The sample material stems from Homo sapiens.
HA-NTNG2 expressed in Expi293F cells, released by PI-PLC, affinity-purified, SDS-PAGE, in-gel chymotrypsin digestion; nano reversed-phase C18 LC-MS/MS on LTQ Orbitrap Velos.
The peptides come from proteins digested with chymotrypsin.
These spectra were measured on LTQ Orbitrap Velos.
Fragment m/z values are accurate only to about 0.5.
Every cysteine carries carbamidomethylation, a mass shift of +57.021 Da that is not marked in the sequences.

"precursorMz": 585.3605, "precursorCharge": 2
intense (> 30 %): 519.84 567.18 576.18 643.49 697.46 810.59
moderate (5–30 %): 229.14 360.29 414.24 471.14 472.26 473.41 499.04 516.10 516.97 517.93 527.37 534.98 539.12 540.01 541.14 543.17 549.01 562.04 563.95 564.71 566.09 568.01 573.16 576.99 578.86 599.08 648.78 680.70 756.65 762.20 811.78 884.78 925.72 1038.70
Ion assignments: {"y3": 360.29, "y4": 473.41, "y6": 643.49, "y7": 756.65, "y8": 884.78, "b4": 414.24, "b5": 527.37, "b7": 697.46, "b8": 810.59, "b9": 925.72, "b10": 1038.70, "parent-H2O^2": 576.18, "b8+i": 811.78}
Candidate: TAIQIGLIDLL
Reliability: confident, 99%
Precursor mass error: -0.2 ppm; Matched intensity: 47%; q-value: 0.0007; Species: Homo sapiens; Observed mass: 1168.706 Da; Order not shown by the fragments: T1-I3, G6-L7